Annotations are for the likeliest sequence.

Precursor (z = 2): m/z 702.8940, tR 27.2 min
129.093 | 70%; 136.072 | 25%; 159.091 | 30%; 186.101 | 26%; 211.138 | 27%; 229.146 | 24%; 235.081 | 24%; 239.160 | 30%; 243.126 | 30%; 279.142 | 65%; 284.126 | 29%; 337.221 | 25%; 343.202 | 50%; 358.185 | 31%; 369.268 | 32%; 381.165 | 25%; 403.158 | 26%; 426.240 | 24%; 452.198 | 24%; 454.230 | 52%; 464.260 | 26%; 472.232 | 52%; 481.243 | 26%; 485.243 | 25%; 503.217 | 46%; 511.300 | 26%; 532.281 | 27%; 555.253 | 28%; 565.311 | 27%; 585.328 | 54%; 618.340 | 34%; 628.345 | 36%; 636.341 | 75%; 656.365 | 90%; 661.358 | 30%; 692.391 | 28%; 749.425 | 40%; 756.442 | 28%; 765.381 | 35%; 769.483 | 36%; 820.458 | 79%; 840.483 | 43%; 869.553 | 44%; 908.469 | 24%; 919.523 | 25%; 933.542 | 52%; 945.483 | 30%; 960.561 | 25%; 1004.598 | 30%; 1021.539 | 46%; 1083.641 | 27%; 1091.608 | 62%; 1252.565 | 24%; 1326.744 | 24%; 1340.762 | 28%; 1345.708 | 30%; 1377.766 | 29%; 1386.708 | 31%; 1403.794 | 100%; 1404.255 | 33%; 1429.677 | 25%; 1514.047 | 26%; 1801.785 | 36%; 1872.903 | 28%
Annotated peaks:
656.365	b7
820.458	y8
636.341	y6
279.142	y2
1091.608	y11
585.328	b6
472.232	b5
454.230	b5-H2O
933.542	y9
343.202	int. SAIA
869.553	y9-CH4SO
840.483	b9
749.425	y7
628.345	b13-H2O²⁺
618.340	y6-H2O
1004.598	y10
565.311	y5
464.260	y4
Shortlist:
1. ALESAIAIATGKM[Oxidation]L [confident, 99%]
Monoisotopic mass: 1403.7694 Da; Precursor error: +2.9 ppm; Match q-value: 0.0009; Source protein: Pro-cathepsin H (CTSH, P09668)

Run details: Taxonomy: Homo sapiens. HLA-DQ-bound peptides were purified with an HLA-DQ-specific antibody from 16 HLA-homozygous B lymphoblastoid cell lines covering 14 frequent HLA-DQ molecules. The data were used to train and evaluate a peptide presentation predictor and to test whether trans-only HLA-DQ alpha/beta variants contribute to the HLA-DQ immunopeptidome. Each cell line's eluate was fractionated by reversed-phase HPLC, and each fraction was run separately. Sample details: run type: fraction series; strain: IHW09013; material: HLA-homozygous B lymphoblastoid cells; medium: RPMI with 15% fetal bovine serum and sodium pyruvate; extract: HLA-DQ-bound peptides (SPVL3 antibody affinity eluate); fraction: RP-HPLC fraction 26. The peptides went into the measurement without being digested by a protease. The spectra were recorded on TripleTOF 5600.